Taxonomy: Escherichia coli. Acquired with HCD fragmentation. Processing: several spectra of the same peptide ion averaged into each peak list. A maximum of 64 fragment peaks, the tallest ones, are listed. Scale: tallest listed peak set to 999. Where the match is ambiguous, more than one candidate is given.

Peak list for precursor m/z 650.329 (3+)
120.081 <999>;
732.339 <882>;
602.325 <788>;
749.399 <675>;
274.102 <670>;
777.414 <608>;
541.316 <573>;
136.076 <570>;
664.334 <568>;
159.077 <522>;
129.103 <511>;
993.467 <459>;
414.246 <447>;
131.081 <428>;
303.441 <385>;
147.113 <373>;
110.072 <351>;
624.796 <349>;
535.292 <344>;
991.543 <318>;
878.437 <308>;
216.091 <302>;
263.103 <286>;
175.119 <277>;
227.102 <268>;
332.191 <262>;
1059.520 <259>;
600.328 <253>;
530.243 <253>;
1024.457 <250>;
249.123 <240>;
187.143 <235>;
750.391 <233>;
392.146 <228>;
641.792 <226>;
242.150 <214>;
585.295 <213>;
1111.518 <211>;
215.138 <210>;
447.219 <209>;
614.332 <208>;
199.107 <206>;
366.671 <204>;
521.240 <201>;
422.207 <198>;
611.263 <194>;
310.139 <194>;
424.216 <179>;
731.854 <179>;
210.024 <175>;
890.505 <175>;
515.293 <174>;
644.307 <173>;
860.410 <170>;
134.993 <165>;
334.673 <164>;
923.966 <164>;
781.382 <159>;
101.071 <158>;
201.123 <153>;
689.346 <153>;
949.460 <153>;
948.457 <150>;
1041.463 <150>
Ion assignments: y1 +K (147.113) | y3 +M(ox)Q (422.207) | y4 +I (535.292) | y5 +E (664.334) | y6 +L (777.414) | y7 +L (890.505) | y8 +T (991.543) | b5 (585.295) | b6 +M(ox) (732.339) | b6++ (366.671) | b9++ +PET (530.243) | y1-H2O (129.103) | y10-H2O++ (600.328) | b9-H2O (1041.463) | b9-H2O++ (521.240) | a2 (215.138) | Imm-Q (101.071)
Top hit: IERGEM(ox)PETLLEIM(ox)QK
Conf.: very strong
PTMs: oxidation on M6 and oxidation on M14
Formula: C82H141N21O29S2
Theoretical neutral mass: 1947.9646 Da
Matched intensity: 28%
Cleavages seen: 9 of 15
Source protein: Universal stress protein D (uspD, P0AAB8)
Residues: 86-101
Order taken from the database: I1-E5, P7-E8, M14-Q15